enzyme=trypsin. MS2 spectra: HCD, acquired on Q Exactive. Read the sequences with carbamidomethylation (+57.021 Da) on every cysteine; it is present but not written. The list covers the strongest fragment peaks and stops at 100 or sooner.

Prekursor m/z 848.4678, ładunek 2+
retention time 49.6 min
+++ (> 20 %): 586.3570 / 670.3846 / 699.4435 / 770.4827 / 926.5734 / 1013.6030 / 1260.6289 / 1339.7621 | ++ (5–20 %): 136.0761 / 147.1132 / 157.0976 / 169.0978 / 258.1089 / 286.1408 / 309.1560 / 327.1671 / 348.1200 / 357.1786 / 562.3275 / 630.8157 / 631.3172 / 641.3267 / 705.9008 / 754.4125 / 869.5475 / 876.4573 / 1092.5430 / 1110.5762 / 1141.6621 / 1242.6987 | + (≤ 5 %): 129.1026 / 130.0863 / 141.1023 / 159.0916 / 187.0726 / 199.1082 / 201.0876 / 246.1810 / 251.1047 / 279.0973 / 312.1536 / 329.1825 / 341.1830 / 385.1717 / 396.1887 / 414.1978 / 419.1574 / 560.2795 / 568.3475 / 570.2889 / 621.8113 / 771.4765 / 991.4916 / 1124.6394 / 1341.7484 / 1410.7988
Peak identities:
129.10,a2+
130.09,y1-NH3+
141.10,internal AP-CO
147.11,y1+
157.10,b2+
169.10,internal AP
187.07,internal GE
199.11,internal PT
201.09,internal EA
246.18,y2+
258.11,internal GEA
286.14,b3+
309.16,internal PTQ-H2O
327.17,internal PTQ
329.18,a4+
341.18,internal PGSV
357.18,b4+
414.20,internal PTQS
562.33,y12-H2O++
568.35,y6-H2O+
570.29,internal PTQSGV
586.36,y6+
670.38,y14++
699.44,y7+
705.90,y15++
770.48,y8+
869.55,y9+
926.57,y10+
1013.60,y11+
1110.58,b12+
1124.64,y12-NH3+
1141.66,y12+
1242.70,y13+
1339.76,y14+
1410.80,y15+
Leading candidate: VGEAPTQSGVALPGSVVK (prob. 0.99)
Modified residues: none | Explained intensity: 77% | Residues whose order the peaks leave open: V1-G2, P13-V16